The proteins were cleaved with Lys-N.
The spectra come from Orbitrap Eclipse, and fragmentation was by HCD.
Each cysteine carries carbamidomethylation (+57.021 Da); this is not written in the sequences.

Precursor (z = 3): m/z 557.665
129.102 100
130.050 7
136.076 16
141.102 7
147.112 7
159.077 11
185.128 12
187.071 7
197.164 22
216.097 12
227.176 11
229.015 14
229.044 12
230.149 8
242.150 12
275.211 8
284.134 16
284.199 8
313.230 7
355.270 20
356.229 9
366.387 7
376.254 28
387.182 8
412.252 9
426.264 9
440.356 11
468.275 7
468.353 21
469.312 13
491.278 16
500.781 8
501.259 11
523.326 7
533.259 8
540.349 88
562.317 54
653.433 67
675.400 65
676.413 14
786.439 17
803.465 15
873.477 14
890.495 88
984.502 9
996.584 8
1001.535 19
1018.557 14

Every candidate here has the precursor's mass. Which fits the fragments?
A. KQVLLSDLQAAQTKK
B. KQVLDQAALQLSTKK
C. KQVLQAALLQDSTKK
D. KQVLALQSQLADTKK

D, namely KQVLALQSQLADTKK. Matches among the b and y ions: 5 for A, 5 for B, 5 for C and 14 for D.

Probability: 99%
Peaks accounted for: 129.102 (y1-H2O), 147.112 (y1), 159.077 (int(AD-CO)), 185.128 (int(LA)), 187.071 (int(AD)), 216.097 (int(QS)), 230.149 (int(TK)), 242.150 (int(LQ)), 275.211 (y2), 284.199 (int(VLA)), 356.229 (b3), 376.254 (y3), 412.252 (int(QVLA)), 469.312 (b4), 491.278 (y4), 500.781 (y9-H2O^2), 501.259 (y9-NH3^2), 523.326 (b5-NH3), 540.349 (b5), 562.317 (y5), 653.433 (b6), 675.400 (y6), 786.439 (y7-NH3), 803.465 (y7), 873.477 (y8-NH3), 890.495 (y8), 996.584 (b9), 1001.535 (y9-NH3), 1018.557 (y9)